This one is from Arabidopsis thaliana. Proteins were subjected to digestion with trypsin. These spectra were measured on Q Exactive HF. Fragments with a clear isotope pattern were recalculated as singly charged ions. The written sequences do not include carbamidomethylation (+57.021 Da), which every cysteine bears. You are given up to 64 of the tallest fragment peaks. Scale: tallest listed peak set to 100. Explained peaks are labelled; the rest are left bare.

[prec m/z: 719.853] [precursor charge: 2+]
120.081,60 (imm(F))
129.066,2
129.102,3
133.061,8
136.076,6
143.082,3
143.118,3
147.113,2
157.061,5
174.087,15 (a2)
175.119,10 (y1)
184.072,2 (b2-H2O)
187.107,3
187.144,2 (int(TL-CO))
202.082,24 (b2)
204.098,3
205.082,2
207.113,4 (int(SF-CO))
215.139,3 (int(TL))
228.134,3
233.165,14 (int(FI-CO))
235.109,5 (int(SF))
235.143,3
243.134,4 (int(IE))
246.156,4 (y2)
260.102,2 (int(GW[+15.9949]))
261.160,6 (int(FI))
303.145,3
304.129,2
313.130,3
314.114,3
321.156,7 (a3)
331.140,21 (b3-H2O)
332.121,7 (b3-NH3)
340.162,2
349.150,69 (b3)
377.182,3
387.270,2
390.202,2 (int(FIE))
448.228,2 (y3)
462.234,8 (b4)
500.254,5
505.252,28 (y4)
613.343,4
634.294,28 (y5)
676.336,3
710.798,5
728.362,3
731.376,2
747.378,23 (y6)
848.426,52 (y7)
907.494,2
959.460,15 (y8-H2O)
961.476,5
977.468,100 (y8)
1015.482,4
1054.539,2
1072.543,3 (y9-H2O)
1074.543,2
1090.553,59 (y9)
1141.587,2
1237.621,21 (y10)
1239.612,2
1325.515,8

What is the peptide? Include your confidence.
1. NSFIETLEGW[+15.9949]AR, probability 0.90

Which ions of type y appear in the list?
y1, y2, y3, y4, y5, y6, y7, y8, y9 and y10.

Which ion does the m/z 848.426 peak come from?
The ion observed at m/z 848.426 is y7. It represents the last 7 residues (TLEGWAR), charge 1+.